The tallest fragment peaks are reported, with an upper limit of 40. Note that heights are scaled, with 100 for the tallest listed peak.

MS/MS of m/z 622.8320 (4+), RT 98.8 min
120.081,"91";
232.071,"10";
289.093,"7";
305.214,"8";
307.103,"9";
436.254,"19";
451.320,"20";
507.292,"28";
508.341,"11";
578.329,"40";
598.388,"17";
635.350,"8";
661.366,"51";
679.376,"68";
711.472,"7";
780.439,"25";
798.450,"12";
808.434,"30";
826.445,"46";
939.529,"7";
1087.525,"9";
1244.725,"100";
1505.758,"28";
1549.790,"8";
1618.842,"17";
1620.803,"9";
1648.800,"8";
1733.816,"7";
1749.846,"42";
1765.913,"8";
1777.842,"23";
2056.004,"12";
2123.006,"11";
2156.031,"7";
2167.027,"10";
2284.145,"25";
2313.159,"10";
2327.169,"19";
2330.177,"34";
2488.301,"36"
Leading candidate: (tmtpro)-MAATFIGNSTAIQELFK(tmtpro) and a calcium ion in place of two protons (+37.947 Da), position not fixed by the fragments
Confidence: strong, 90%
Precursor neutral mass: 2487.299 Da
Ion assignments:
451.320  y_1
598.388  y_2
711.472  y_3
1549.790  y_11
436.254  b_1
507.292  b_2
578.329  b_3
679.376  b_4
826.445  b_5
939.529  b_6
1777.842  b_14
661.366  b_4-H2O
808.434  b_5-H2O
798.450  a_5
1749.846  a_14
2488.301  p
120.081  Imm-F
305.214  cleaved tag

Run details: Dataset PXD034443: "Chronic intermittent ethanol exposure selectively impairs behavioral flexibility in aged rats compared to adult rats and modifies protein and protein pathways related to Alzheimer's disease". Taxon: Rattus norvegicus. Experimental condition: material: hippocampus; time: aged (70 weeks old at start); tmt mix: ethanol gavage and water gavage rats; fraction: 18. The protein sample was treated with trypsin for digestion. Spectra from Q Exactive HF.